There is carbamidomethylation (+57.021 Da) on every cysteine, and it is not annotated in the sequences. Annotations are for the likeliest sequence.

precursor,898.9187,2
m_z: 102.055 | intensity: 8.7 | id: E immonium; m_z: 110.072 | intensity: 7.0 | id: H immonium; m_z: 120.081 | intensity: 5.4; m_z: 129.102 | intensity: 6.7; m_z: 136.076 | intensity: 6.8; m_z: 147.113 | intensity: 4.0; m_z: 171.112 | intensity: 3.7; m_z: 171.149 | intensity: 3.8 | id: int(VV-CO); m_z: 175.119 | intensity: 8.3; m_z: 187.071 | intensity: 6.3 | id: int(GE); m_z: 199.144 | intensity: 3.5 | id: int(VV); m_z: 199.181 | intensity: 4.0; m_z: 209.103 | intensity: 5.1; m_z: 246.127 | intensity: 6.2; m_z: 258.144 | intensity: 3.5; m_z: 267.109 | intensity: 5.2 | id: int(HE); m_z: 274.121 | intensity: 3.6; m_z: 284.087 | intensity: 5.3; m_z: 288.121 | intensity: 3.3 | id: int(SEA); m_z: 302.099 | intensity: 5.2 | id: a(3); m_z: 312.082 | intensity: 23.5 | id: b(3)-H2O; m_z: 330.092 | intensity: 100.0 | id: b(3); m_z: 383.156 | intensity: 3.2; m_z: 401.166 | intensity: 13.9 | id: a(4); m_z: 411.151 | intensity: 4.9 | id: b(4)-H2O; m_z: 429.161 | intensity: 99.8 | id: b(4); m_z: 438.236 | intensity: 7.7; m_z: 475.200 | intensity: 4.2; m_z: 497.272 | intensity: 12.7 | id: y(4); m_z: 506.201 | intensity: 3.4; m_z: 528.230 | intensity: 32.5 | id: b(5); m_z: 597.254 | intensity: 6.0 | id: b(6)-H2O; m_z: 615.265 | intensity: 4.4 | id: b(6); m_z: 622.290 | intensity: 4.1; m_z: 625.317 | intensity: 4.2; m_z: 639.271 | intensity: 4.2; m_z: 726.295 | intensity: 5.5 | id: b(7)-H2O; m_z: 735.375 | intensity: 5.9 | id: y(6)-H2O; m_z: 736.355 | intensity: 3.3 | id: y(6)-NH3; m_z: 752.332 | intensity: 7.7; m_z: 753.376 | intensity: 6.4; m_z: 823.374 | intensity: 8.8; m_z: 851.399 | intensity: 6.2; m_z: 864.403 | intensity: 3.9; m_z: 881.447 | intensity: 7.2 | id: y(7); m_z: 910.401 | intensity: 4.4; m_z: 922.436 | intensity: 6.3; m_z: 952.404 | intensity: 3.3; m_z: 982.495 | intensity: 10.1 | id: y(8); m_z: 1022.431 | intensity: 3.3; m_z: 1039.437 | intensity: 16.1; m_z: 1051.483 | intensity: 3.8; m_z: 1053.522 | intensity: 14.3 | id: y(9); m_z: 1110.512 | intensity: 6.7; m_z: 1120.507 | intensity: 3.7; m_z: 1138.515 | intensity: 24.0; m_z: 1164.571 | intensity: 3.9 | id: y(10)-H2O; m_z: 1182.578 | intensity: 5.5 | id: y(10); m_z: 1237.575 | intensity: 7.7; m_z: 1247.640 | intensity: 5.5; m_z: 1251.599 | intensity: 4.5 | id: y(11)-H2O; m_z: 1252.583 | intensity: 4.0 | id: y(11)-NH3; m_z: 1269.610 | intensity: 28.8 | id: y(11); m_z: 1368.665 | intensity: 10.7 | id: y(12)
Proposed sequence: [+27.9949]-DGEVVSEATQQQHEVL 85%
Modifications: formylation on the N-terminus
Explained intensity: 68%
Backbone bonds with an ion: 8 of 15
Protein match: Desmin (Des, P31001)
Protein's organism: Mus musculus
Precursor neutral mass: 1795.823 Da
Residues the ladder does not order: D1-E3, H13-L16

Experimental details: The sample is from Mus musculus. Proteins were proteolysed with trypsin.